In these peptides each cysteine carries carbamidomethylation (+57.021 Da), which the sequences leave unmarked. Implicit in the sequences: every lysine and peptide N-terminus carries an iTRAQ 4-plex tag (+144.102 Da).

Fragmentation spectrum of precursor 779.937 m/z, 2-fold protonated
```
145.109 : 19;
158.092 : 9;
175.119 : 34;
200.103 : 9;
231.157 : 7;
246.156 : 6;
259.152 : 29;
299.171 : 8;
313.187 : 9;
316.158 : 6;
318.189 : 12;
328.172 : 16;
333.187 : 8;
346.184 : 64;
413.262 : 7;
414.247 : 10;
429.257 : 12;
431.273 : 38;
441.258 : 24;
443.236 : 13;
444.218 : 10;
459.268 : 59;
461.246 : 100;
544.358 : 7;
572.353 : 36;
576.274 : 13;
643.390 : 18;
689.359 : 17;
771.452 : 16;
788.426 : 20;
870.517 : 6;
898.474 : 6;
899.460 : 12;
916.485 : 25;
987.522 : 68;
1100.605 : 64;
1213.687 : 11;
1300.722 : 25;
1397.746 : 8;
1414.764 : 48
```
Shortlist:
1. NSILAQVLDQSAR (confident, 99%)
PTMs: only the fixed ones
Chemical formula: C63[13C]3H115N20[15N]O22
Monoisotopic mass: 1557.8597 Da
Intensity explained: 91%
Cleavages seen: 12 of 12
Protein's organism: Mus musculus
Measured neutral mass: 1557.859 Da
Order not shown by the fragments: none
Annotated peaks:
m/z 145.109: whole tag
m/z 158.092: y1-NH3
m/z 175.119: y1
m/z 200.103: internal AQ
m/z 231.157: a1
m/z 246.156: y2
m/z 259.152: b1
m/z 299.171: internal AQV
m/z 313.187: internal LAQ
m/z 316.158: y3-NH3
m/z 318.189: a2
m/z 328.172: b2-H2O
m/z 333.187: y3
m/z 346.184: b2
m/z 431.273: a3
m/z 441.258: b3-H2O
m/z 443.236: y4-H2O
m/z 444.218: y4-NH3
m/z 459.268: b3
m/z 461.246: y4
m/z 544.358: a4
m/z 572.353: b4
m/z 576.274: y5
m/z 643.390: b5
m/z 689.359: y6
m/z 771.452: b6
m/z 788.426: y7
m/z 870.517: b7
m/z 898.474: y8-H2O
m/z 899.460: y8-NH3
m/z 916.485: y8
m/z 987.522: y9
m/z 1100.605: y10
m/z 1213.687: y11
m/z 1300.722: y12

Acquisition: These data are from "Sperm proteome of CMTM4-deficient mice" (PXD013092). Sample origin: Mus musculus. Experimental condition: material: sperm; itraq mix: Cmtm4 knockout and wild type. Proteins were subjected to digestion with trypsin. Acquisition was done on Q Exactive.